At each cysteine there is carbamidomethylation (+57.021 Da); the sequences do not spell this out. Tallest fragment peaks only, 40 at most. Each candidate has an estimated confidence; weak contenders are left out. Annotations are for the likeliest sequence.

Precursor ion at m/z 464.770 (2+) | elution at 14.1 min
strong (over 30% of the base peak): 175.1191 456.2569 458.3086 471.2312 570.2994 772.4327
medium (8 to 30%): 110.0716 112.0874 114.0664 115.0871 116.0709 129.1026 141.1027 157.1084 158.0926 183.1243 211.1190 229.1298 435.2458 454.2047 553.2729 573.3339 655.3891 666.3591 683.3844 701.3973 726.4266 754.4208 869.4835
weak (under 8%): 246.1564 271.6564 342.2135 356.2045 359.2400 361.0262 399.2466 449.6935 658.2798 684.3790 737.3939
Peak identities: [(112.0874, "imm R-NH3"), (157.1084, "y1-H2O"), (158.0926, "y1-NH3"), (175.1191, "y1"), (211.1190, "b2-NH3"), (229.1298, "y2-NH3"), (246.1564, "y2"), (342.2135, "y3-NH3"), (356.2045, "b3"), (359.2400, "y3"), (454.2047, "b4-NH3"), (456.2569, "prec-NH3^2"), (458.3086, "y4"), (471.2312, "b4"), (553.2729, "b5-NH3"), (570.2994, "b5"), (573.3339, "y5"), (655.3891, "a6"), (666.3591, "b6-NH3"), (683.3844, "b6"), (701.3973, "y6"), (726.4266, "a7"), (737.3939, "b7-NH3"), (754.4208, "b7"), (772.4327, "y7")]
What it could be:
#1 RAQDVLAR (prob. 0.99)
Modifications: none | Calculated mass: 927.5250 Da | Share of listed intensity explained: 83% | Cleavages seen: 7 of 7 | Source protein: Sodium/potassium-transporting ATPase subunit alpha-2 (ATP1A2, P50993) | Protein positions: 65-72 | Species: Homo sapiens | Termini: one end was not made by the enzyme | Stretches of unproven order: none

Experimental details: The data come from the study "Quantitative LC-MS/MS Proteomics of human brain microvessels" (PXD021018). Source organism: Homo sapiens. Recorded for this sample: material: brain microvessels; extract: tryptic peptides (FASP). Digest: trypsin. Spectra were acquired by HCD fragmentation; the instrument was Q Exactive HF.